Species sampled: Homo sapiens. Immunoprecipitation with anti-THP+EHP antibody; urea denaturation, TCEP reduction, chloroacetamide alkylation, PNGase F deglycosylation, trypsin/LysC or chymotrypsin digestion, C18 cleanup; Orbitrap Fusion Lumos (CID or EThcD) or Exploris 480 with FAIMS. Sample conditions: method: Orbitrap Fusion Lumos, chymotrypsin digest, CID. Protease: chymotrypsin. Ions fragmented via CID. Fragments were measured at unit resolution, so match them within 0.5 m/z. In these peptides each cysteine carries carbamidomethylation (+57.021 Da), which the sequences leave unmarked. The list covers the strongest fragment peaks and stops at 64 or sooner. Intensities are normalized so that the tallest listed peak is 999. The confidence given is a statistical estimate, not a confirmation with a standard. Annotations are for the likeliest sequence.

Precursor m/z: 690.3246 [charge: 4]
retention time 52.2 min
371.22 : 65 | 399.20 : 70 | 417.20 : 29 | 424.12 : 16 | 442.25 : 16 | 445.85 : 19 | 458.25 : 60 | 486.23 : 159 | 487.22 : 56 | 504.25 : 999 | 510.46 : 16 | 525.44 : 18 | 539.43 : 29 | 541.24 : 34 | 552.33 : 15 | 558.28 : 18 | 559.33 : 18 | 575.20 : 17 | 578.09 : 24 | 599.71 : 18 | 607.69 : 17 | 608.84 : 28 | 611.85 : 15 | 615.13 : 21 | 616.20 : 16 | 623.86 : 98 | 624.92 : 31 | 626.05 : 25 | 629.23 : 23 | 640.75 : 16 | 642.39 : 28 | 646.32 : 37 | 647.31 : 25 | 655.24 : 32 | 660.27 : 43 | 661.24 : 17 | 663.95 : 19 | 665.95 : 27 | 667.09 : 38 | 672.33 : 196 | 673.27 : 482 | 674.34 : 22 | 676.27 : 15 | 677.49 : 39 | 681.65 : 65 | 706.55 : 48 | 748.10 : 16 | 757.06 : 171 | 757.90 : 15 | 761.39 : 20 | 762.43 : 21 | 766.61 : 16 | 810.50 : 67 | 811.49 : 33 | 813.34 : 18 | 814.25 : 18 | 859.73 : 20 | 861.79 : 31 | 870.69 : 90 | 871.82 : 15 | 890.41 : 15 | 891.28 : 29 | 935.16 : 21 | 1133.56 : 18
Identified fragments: 623.86 -> b11++ or y16+++ | 629.23 -> b6-NH3 | 642.39 -> y11++ | 646.32 -> b6 | 706.55 -> y12++ | 757.06 -> y13++ | 761.39 -> b7 | 870.69 -> y15++ | 935.16 -> y16++
Possible peptides:
  HPNSPLDEENLTQENQDRGTHVDL (very likely, 90%)
Formula: C113H176N36O45
Mass error: +3.7 ppm
Matched intensity: 14%
Backbone bonds with an ion: 7 of 23
From protein: Alpha-1-antichymotrypsin (SERPINA3, P01011)
Measured neutral mass: 2757.269 Da
Peptide ends: one end was not made by the enzyme
Residues the ladder does not order: H1-L6, N10-L11, E14-L24